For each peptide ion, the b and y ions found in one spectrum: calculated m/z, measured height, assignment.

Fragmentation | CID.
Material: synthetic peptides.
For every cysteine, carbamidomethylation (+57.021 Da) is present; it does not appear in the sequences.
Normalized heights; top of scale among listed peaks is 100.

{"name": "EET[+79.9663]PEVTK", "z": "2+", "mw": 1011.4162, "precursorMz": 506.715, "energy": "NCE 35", "peaks": [[248.160, 100, "y2+"], [573.324, 79, "y5+"], [347.229, 30, "y3+"], [440.106, 23, "b3+"], [866.318, 19, "b7+"], [754.338, 14, "y6+"], [377.673, 13, "y6++"], [476.271, 12, "y4+"], [765.270, 12, "b6+"], [147.113, 10, "y1+"], [883.381, 7, "y7+"], [442.194, 6, "y7++"], [259.092, 4, "b2+"], [287.166, 3, "y5++"], [666.202, 2, "b5+"], [238.639, 1, "y4++"]]}

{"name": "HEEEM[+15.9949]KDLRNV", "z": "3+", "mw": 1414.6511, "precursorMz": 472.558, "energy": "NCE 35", "peaks": [[446.239, 100, "y7++"], [616.341, 81, "y5+"], [501.314, 75, "y4+"], [525.194, 69, "b4+"], [458.179, 56, "b7++"], [639.803, 38, "y10++"], [267.109, 25, "b2+"], [575.282, 25, "y9++"], [672.229, 25, "b5+"], [388.230, 19, "y3+"], [396.151, 19, "b3+"], [400.666, 12, "b6++"], [510.761, 12, "y8++"], [744.436, 12, "y6+"], [372.722, 6, "y6++"]]}

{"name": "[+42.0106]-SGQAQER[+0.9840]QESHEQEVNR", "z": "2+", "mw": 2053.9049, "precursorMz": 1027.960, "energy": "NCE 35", "peaks": [[1255.566, 100, "y10+"], [998.465, 80, "y8+"], [643.268, 38, "b6+"], [1127.508, 30, "y9+"], [774.374, 29, "y6+"], [645.331, 26, "y5+"], [911.433, 19, "y7+"], [517.273, 17, "y4+"], [388.230, 13, "y3+"], [963.438, 13, "y16++"], [1410.588, 13, "b12+"], [386.167, 11, "b4+"], [514.226, 11, "b5+"], [628.287, 11, "y10++"], [1412.651, 10, "y11+"], [1766.758, 8, "b15+"], [870.898, 7, "y14++"], [928.412, 7, "b8+"], [1281.545, 7, "b11+"], [1538.647, 7, "b13+"], [1667.689, 7, "b14+"], [315.130, 4, "b3+"], [1057.454, 4, "b9+"], [1880.801, 4, "b16+"], [835.380, 3, "y13++"], [934.928, 3, "y15++"], [706.829, 2, "y11++"], [1541.694, 2, "y12+"], [289.162, 1, "y2+"], [769.827, 1, "b13++"], [771.351, 1, "y12++"], [800.353, 1, "b7+"], [1669.752, 1, "y13+"]]}

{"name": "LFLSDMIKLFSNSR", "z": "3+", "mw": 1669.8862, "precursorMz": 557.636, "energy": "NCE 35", "peaks": [[705.874, 100, "y12++"], [779.408, 22, "y13++"], [649.332, 20, "y11++"], [261.160, 17, "b2+"], [548.303, 6, "y9++"], [463.226, 5, "y4+"], [605.816, 4, "y10++"], [262.151, 3, "y2+"], [374.244, 3, "b3+"], [426.240, 3, "y7++"], [531.307, 3, "b9++"], [610.294, 3, "y5+"], [723.378, 3, "y6+"], [461.276, 2, "b4+"], [474.765, 1, "b8++"], [604.841, 1, "b10++"], [820.427, 1, "b7+"], [948.522, 1, "b8+"]]}

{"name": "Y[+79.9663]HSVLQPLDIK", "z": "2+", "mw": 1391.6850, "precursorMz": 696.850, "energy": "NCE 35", "peaks": [[1133.503, 100, "b9+"], [585.361, 86, "y5+"], [808.339, 83, "b6+"], [680.280, 63, "b5+"], [381.096, 57, "b2+"], [1012.604, 50, "y9+"], [567.196, 49, "b4+"], [260.197, 27, "y2+"], [826.503, 24, "y7+"], [623.797, 20, "b10++"], [1246.587, 20, "b10+"], [925.572, 19, "y8+"], [468.128, 14, "b3+"], [575.335, 12, "y10++"], [713.419, 11, "y6+"], [1018.476, 11, "b8+"], [357.213, 10, "y6++"], [375.224, 10, "y3+"], [453.199, 6, "b7++"], [488.308, 5, "y4+"], [509.742, 5, "b8++"], [340.644, 4, "b5++"], [905.392, 4, "b7+"], [1149.663, 4, "y10+"], [506.806, 3, "y9++"], [463.289, 2, "y8++"]]}

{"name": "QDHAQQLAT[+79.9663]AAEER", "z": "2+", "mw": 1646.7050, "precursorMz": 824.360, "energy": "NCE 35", "peaks": [[702.817, 100, "y12++"], [575.278, 70, "y5+"], [433.204, 57, "y3+"], [504.241, 53, "y4+"], [304.162, 40, "y2+"], [760.331, 40, "y13++"], [756.292, 36, "y6+"], [940.414, 30, "y8+"], [580.247, 18, "b5+"], [892.427, 15, "b8+"], [1267.568, 14, "y11+"], [708.306, 13, "b6+"], [452.189, 10, "b4+"], [1068.472, 10, "y9+"], [827.329, 9, "y7+"], [737.304, 7, "b13++"], [470.710, 6, "y8++"], [634.288, 6, "y11++"], [1144.478, 5, "b10+"], [1473.601, 5, "b13+"], [672.783, 4, "b12++"], [1073.441, 4, "b9+"], [1344.558, 4, "b12+"], [537.224, 2, "b9++"], [572.743, 2, "b10++"], [1196.531, 2, "y10+"], [1215.515, 2, "b11+"], [1404.627, 2, "y12+"], [381.152, 1, "b3+"], [446.717, 1, "b8++"], [608.261, 1, "b11++"]]}

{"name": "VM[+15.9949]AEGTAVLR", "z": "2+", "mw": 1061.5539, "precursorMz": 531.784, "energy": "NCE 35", "peaks": [[816.457, 100, "y8+"], [616.378, 32, "y6+"], [482.250, 28, "y9++"], [247.111, 24, "b2+"], [745.420, 23, "y7+"], [458.309, 18, "y4+"], [504.212, 18, "b5+"], [447.191, 15, "b4+"], [288.203, 11, "y2+"], [175.119, 9, "y1+"], [318.148, 9, "b3+"], [387.271, 9, "y3+"], [676.297, 8, "b7+"], [888.450, 8, "b9+"], [559.356, 7, "y5+"], [408.732, 5, "y8++"], [605.260, 5, "b6+"], [775.365, 4, "b8+"], [373.214, 2, "y7++"], [963.493, 2, "y9+"]]}

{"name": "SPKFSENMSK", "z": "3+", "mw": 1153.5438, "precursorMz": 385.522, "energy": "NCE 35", "peaks": [[479.228, 100, "y4+"], [365.185, 97, "y3+"], [534.263, 62, "y9++"], [338.669, 50, "b6++"], [485.737, 44, "y8++"], [234.145, 32, "y2+"], [240.118, 21, "y4++"], [395.690, 21, "b7++"], [504.726, 21, "b9++"], [676.330, 18, "b6+"], [157.097, 15, "b3++"], [185.092, 15, "b2+"], [547.287, 15, "b5+"], [147.113, 12, "y1+"], [274.147, 12, "b5++"], [313.187, 12, "b3+"], [348.155, 12, "y6++"], [421.689, 12, "y7++"], [460.255, 12, "b4+"], [461.210, 12, "b8++"], [304.639, 9, "y5++"], [608.271, 9, "y5+"], [790.373, 9, "b7+"], [183.096, 6, "y3++"]]}

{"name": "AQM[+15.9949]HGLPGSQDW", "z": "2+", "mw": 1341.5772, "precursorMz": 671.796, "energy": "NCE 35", "peaks": [[654.303, 100, "b6+"], [689.289, 93, "y6+"], [569.751, 20, "b11++"], [1023.468, 9, "b10+"], [320.124, 6, "y2+"], [895.409, 4, "b9+"], [1138.495, 4, "b11+"], [808.377, 3, "b8+"], [448.183, 2, "y3+"], [512.237, 2, "b10++"], [535.215, 2, "y4+"], [541.219, 2, "b5+"], [636.277, 2, "y11++"], [751.356, 2, "b7+"], [484.197, 1, "b4+"], [592.236, 1, "y5+"]]}

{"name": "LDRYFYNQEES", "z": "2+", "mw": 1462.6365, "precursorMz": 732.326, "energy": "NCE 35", "peaks": [[679.804, 100, "b10++"], [858.414, 30, "b6+"], [695.351, 23, "b5+"], [606.237, 19, "y5+"], [1229.559, 18, "b9+"], [615.283, 16, "b9++"], [972.457, 16, "b7+"], [1100.516, 16, "b8+"], [769.300, 13, "y6+"], [548.283, 9, "b4+"], [385.219, 6, "b3+"], [916.368, 6, "y7+"], [492.194, 4, "y4+"], [550.762, 4, "b8++"], [675.784, 4, "y10++"], [1079.432, 4, "y8+"], [364.135, 3, "y3+"], [618.270, 3, "y9++"], [486.732, 2, "b7++"], [429.711, 1, "b6++"]]}